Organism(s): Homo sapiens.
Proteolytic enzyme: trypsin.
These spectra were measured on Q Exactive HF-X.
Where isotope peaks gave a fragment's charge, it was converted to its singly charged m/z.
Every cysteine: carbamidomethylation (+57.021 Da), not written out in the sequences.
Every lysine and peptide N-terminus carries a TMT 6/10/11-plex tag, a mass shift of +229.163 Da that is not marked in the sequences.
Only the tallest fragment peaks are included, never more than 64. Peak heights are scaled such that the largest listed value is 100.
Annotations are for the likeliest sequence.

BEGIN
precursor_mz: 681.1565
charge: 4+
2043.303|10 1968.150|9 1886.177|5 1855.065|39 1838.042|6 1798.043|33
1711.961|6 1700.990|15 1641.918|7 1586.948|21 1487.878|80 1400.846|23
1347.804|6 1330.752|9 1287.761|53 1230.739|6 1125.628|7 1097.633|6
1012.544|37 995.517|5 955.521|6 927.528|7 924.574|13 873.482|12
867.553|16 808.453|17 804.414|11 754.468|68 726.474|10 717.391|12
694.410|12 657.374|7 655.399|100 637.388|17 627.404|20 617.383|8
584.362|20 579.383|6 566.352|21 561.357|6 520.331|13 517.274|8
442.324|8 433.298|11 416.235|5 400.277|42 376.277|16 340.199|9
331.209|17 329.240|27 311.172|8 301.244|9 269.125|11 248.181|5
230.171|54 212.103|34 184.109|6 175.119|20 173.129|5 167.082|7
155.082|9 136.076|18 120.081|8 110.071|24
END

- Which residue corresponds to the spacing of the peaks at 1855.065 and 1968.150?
  The gap comes to 113.085. The residue that fits is leucine or isoleucine (L/I), residue mass 113.084.

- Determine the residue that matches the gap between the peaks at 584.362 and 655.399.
  Between the peaks lies a gap of 71.037, matching alanine (A), for which the residue mass is 71.037.

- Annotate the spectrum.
  int GP: 155.082
y1+: 175.119
int PN-CO: 184.109
int PN: 212.103
tag ion: 230.171
int GPN: 269.125
a1+: 301.244
int PNV: 311.172
b1+: 329.240
y3+: 331.209
b2+: 400.277
y5+: 517.274
b4-H2O+: 566.352
b4+: 584.362
a5+: 627.404
b5-H2O+: 637.388
b5+: 655.399
y7+: 717.391
a6+: 726.474
b6+: 754.468
b7+: 867.553
y9+: 873.482
b8+: 924.574
y10+: 1230.739
y11+: 1287.761
y12+: 1400.846
y13+: 1487.878
y14+: 1586.948
y15+: 1700.990
y16+: 1798.043
y17-NH3+: 1838.042
y17+: 1855.065
y18+: 1968.150

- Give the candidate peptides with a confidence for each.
  VAPSAVLGPNVSIGKGVTVGEGVR (99%)

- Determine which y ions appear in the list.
  y1, y3, y5, y7, y9, y10, y11, y12, y13, y14, y15, y16, y17 and y18.

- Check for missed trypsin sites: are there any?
  No cut occurred after K15, so the count is 1.

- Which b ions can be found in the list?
  b1, b2, b4, b5, b6, b7 and b8.

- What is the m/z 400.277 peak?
  Peak at m/z 400.277, assigned b2+: the first 2 residues (VA), charge 1+.